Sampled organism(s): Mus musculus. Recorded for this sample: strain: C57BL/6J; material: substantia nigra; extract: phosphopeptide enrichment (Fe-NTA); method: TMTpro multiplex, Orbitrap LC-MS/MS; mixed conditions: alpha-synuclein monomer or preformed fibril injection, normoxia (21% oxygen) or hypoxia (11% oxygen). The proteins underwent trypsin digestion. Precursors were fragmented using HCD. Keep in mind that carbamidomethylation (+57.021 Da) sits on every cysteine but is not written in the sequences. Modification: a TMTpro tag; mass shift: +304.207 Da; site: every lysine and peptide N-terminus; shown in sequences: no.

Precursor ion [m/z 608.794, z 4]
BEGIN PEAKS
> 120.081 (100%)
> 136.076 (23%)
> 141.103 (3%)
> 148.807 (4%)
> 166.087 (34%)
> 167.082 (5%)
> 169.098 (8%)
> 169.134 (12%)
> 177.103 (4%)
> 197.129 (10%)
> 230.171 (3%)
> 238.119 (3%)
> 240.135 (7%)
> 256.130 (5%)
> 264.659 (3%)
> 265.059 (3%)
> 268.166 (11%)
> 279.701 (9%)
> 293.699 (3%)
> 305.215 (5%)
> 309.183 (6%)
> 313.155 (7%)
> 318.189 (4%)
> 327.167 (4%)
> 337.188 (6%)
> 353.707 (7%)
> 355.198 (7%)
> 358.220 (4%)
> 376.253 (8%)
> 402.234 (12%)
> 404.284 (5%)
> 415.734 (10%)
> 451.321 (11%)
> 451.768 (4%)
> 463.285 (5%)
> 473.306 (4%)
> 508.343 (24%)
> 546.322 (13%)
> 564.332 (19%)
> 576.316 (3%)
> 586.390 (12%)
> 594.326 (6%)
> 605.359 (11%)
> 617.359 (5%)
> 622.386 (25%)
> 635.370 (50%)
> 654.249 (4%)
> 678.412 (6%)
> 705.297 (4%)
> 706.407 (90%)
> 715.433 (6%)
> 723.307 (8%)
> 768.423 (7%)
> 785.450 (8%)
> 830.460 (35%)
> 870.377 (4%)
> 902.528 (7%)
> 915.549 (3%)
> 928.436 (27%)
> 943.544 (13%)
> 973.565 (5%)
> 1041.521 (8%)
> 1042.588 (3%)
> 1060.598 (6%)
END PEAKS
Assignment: ASTAAPVASPAAPS[Phospho]PGSSGGGGFF
Certainty: low
Alternative assignments: ASTAAPVASPAAPSPGSS[Phospho]GGGGFF (very low); ASTAAPVASPAAPSPGS[Phospho]SGGGGFF (very low)
Localization is not certain.
Peak identities (top candidate): imm. F 120.081 | b5 706.407 | b4 635.370 | y1 166.087 | b3 564.332 | b3-H2O 546.322 | internal PV-CO 169.134 | internal APV 268.166 | internal PV 197.129 | b6-H2O 785.450 | b1 376.253 | internal AP 169.098 | internal PVAS 355.198 | internal AAP 240.135 | b7 902.528 | y2 313.155 | internal PAAP 337.188 | a5 678.412 | b9 1060.598 | tag ion 305.215 | b2 463.285 | b8 973.565 | b4-H2O 617.359 | internal ASP 256.130 | internal ASPA 327.167 | b9-H2O 1042.588 | internal ASP-H2O 238.119 | internal PS[Phospho] 265.059 | internal AP-CO 141.103